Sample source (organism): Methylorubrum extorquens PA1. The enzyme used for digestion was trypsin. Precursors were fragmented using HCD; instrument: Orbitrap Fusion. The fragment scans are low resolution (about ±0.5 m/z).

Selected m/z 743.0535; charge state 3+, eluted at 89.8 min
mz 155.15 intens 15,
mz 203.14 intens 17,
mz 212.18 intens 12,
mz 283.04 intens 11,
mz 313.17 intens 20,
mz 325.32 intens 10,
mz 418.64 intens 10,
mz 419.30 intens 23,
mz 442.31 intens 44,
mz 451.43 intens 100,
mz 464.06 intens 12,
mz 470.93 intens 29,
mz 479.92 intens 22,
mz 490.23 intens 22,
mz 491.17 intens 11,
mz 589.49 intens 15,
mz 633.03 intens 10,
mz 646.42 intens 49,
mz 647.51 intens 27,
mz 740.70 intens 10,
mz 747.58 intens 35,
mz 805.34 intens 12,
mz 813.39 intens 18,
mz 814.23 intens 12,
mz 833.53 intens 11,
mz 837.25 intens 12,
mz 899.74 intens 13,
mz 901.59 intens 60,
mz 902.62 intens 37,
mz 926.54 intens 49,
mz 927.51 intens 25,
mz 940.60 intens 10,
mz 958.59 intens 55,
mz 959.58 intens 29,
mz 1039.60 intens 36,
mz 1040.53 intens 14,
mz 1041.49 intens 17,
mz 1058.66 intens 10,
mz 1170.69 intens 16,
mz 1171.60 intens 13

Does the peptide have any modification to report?
None to report.

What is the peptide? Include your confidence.
LPSDPSTDIIMVGPGTGVAPFR, probability 0.99

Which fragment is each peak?
419.30 y3 +PFR, 490.23 y4 +A, 589.49 y5 +V, 646.42 y6 +G, 747.58 y7 +T, 901.59 y9 +PG, 451.43 y9 2+, 958.59 y10 +G, 479.92 y10 2+, 813.39 b8, 926.54 b9 +I, 1039.60 b10 +I, 1170.69 b11 +M, 940.60 y10-H2O, 647.51 y6 13C, 902.62 y9 13C, 927.51 b9 13C, 959.58 y10 13C, 1040.53 b10 13C, 1171.60 b11 13C

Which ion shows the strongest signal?
What appears at m/z 451.43 is y9 2+, namely the last 9 residues (PGTGVAPFR), charge 2+.

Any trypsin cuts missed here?
Count: 0.

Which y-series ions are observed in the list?
y3, y4, y5, y6, y7, y9 and y10.

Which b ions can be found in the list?
b8, b9, b10 and b11.